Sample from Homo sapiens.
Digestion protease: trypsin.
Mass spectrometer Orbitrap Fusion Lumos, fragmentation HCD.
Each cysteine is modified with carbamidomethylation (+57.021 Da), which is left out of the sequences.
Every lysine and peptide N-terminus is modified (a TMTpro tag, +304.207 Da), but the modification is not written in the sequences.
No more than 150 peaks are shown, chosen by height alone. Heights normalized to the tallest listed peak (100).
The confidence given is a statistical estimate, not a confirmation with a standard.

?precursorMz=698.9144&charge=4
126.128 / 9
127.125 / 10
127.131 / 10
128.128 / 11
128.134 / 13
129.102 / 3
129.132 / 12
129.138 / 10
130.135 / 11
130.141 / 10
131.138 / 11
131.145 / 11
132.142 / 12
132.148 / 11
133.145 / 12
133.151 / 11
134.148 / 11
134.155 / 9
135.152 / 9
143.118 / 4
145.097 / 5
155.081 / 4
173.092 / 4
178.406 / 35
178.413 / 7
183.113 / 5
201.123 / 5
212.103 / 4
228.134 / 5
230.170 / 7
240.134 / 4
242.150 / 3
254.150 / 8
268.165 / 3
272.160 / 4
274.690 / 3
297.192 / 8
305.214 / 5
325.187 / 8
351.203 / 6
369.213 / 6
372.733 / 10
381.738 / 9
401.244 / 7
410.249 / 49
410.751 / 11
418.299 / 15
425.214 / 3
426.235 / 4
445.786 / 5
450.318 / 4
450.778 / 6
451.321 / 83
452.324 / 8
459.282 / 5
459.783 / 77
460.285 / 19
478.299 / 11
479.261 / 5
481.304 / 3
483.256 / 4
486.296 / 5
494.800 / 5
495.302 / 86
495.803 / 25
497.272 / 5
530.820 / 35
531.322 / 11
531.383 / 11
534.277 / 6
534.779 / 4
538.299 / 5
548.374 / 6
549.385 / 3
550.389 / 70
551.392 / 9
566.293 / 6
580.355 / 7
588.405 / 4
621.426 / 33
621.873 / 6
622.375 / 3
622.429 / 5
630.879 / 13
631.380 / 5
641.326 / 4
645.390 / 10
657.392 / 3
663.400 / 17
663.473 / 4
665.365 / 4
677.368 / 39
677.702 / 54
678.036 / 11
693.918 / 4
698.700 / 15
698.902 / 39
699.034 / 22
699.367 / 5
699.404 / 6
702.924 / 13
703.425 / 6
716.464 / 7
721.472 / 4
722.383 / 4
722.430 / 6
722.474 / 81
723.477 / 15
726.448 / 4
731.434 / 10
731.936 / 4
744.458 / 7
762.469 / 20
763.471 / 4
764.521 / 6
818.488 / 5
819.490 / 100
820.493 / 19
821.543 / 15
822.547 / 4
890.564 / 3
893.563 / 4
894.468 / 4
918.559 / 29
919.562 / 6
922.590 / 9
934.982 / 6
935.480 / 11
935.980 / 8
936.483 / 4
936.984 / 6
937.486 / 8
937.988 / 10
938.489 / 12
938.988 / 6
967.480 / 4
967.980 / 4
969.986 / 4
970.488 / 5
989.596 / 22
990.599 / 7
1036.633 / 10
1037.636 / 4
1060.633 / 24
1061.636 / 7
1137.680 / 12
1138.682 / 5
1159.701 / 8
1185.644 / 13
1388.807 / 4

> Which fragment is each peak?
reporter ion at 126.128, reporter ion at 127.125, reporter ion at 127.131, reporter ion at 128.128, reporter ion at 128.134, reporter ion at 129.132, reporter ion at 129.138, reporter ion at 130.135, reporter ion at 130.141, reporter ion at 131.138, reporter ion at 131.145, reporter ion at 132.142, reporter ion at 132.148, reporter ion at 133.145, reporter ion at 133.151, reporter ion at 134.148, reporter ion at 134.155, reporter ion at 135.152, int TA-28 at 145.097, int GP at 155.081, int TA at 173.092, int TV-18 at 183.113, int TV at 201.123, int GPG at 212.103, int GVA at 228.134, int VAA at 242.150, int AVT-18 at 254.150, int PGL at 268.165, int AVT at 272.160, whole tag at 305.214, int GPGL at 325.187, int PGLT at 369.213, b1 at 418.299, y1 at 451.321, y1 13C at 452.324, int PGLTN at 483.256, y2 at 550.389, y2 13C at 551.392, y3 at 621.426, y3 13C at 622.429, b4-18 at 645.390, b4 at 663.400, y11-18^2 at 693.918, y11^2 at 702.924, y11^2 13C at 703.425, y12-18^2 at 722.430, y4 at 722.474, y4 13C at 723.477, y12^2 at 731.434, y12^2 13C at 731.936, b5-18 at 744.458, b5 at 762.469, b5 13C at 763.471, b6 at 819.490, b6 13C at 820.493, y5 at 821.543, y5 13C at 822.547, a7 at 890.564, b7 at 918.559, b7 13C at 919.562, y6 at 922.590, b8 at 989.596, b8 13C at 990.599, y7 at 1036.633, y7 13C at 1037.636, b9 at 1060.633, b9 13C at 1061.636, y8 at 1137.680, y8 13C at 1138.682, b10 at 1159.701, b13 at 1388.807

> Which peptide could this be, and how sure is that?
LSGTVGVAAVTAGPGLTNTVTAVK
Match probability: 0.99

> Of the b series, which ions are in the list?
b1, b4, b5, b6, b7, b8, b9, b10 and b13.

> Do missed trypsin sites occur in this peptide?
Zero missed sites.